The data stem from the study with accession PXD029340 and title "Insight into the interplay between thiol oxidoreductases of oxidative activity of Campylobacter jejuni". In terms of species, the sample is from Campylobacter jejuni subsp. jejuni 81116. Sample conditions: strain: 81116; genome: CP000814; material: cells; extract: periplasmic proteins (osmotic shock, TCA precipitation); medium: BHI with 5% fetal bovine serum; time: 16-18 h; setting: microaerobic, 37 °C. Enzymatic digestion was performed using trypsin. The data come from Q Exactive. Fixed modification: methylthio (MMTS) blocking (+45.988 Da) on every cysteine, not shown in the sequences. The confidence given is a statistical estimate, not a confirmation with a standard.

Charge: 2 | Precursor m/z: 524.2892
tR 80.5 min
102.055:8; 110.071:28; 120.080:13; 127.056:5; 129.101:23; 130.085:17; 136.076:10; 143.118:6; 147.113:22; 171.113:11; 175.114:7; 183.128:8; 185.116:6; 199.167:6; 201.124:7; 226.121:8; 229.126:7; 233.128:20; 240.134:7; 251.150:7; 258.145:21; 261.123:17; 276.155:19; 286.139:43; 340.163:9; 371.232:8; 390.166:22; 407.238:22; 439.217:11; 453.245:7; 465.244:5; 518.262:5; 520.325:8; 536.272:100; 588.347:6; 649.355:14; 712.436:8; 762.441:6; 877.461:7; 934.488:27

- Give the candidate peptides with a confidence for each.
  IGDLLPYEK
Conf.: 99%

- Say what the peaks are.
  147.113 y1; 276.155 y2; 439.217 y3; 536.272 y4; 649.355 y5; 762.441 y6; 877.461 y7; 934.488 y8; 171.113 b2; 286.139 b3; 129.101 y1-H2O; 130.085 y1-NH3; 518.262 y4-H2O; 143.118 a2; 258.145 a3; 233.128 internal-PY-CO; 261.123 internal-PY; 390.166 internal-PYE; 102.055 immonium E; 136.076 immonium Y

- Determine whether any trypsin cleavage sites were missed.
  It has none.

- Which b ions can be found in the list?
  b2 and b3.

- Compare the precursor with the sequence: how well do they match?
  -0.9 ppm, based on a calculated m/z of 524.2897.